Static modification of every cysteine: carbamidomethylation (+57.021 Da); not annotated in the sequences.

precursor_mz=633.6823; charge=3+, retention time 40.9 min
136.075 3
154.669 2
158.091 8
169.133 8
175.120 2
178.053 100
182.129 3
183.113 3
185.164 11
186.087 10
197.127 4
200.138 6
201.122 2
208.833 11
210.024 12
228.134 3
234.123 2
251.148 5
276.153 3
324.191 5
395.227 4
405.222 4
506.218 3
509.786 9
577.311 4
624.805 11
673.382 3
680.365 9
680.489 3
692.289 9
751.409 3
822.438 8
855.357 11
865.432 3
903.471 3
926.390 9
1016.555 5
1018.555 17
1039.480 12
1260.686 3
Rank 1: NAGPVTVELPVAAPAHVKE (very likely, 90%)
Cleavages seen: 7 of 18
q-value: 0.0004
From protein: Lipoprotein (RAM_44530, A0A9R0P6P3)
Species: Amycolatopsis mediterranei
Precursor neutral mass: 1898.025 Da
Residues whose order the peaks leave open: N1-A2, G3-V7, E8-L9, P10-V11, P14-V17, K18-E19
Interpreted peaks: [(158.091, "a2"), (186.087, "b2"), (276.153, "y2"), (405.222, "int. PAHV"), (509.786, "y10^2"), (680.365, "y6"), (751.409, "y7"), (822.438, "y8"), (1018.555, "y10"), (1260.686, "y12")]

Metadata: organism=Amycolatopsis mediterranei S699. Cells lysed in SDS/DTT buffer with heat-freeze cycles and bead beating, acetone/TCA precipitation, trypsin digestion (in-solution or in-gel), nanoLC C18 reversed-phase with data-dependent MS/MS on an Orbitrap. Sample details: material: cells. Proteins were subjected to digestion with trypsin. The mass spectrometer used for acquisition was Q Exactive.